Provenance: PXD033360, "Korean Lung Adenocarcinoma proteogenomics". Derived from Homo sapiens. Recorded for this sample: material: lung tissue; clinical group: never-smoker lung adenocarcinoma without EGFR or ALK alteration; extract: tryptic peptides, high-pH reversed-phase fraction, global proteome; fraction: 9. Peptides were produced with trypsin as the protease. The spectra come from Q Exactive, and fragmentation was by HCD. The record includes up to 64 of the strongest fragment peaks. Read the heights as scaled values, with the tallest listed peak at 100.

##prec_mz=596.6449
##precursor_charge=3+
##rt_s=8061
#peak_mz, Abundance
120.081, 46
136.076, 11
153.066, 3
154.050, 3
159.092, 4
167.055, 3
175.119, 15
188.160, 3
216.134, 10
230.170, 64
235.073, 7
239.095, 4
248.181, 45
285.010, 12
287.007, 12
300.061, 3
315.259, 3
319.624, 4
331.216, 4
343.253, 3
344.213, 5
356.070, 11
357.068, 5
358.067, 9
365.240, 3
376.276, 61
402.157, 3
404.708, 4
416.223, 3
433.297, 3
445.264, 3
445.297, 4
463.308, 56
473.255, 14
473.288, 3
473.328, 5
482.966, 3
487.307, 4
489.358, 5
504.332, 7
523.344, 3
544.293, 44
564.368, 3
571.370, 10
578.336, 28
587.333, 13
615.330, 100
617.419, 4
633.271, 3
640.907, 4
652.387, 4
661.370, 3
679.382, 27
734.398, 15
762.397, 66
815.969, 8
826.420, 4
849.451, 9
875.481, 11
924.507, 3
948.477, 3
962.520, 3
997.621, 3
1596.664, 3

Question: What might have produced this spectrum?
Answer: (+229.16)-NEAAFLSM(+15.99)TDSK(+229.16) 99%

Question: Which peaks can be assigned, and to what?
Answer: imm F at 120.08; whole tag at 230.17; internal SM(+15.99) at 235.07; b1 at 344.21; y1 at 376.28; y5-H2O²⁺ at 404.71; a2 at 445.26; y2-H2O at 445.30; y2 at 463.31; b2 at 473.26; b3 at 544.29; y3 at 578.34; a4 at 587.33; b4 at 615.33; y4-H2O at 661.37; y4 at 679.38; b5 at 762.40; y5 at 826.42; y6-CH4SO at 849.45; b6 at 875.48; b7 at 962.52

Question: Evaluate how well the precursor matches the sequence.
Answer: Against the calculated m/z of 596.6465, the error is -2.7 ppm.

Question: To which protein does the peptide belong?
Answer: Pulmonary surfactant-associated protein D (SFTPD, P35247), residues 308 to 319.